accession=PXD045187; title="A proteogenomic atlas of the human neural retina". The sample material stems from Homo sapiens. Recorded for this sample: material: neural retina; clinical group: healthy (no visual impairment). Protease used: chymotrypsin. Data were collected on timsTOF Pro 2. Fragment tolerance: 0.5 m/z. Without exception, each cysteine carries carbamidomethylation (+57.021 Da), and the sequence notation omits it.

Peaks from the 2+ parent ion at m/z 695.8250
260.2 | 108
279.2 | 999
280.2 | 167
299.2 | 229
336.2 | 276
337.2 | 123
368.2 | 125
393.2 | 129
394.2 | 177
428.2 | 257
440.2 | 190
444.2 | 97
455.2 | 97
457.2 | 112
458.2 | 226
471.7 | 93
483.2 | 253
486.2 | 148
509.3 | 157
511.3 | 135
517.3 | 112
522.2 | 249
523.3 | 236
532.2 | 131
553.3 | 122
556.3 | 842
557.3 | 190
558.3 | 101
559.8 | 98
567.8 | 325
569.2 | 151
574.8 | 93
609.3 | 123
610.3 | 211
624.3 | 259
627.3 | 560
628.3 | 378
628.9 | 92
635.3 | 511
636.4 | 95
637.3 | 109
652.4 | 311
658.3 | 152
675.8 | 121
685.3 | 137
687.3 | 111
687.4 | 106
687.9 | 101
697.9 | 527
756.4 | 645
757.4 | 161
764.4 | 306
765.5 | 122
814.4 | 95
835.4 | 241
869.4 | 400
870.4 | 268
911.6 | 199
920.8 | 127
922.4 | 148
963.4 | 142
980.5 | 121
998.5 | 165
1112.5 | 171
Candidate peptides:
1. AVQEGAAELEGGPY (prob. 0.99)
Molecular formula: C60H91N15O23; Calculated mass: 1389.6412 Da; Mass error: -4.2 ppm; Matched intensity: 54%; Backbone bonds with an ion: 9 of 13; Source protein: Microtubule-associated protein 1A (MAP1A, P78559); Position in protein: 1889-1902; Protein's organism: Homo sapiens; Precursor neutral mass: 1389.635 Da
Interpreted peaks:
ion	m/z
y2	279.2
y3	336.2
y4	393.2
y5	522.2
y6	635.3
y7	764.4
y8	835.4
y10	963.4
b3	299.2
b4	428.2
b6	556.3
b7	627.3
b8	756.4
b9	869.4
b10	998.5
b12	1112.5
b7-H2O	609.3
b7-NH3	610.3
b10-H2O	980.5
a5	457.2
b6 isotope	557.3
y6 isotope	636.4
b8 isotope	757.4
y7 isotope	765.5
b9 isotope	870.4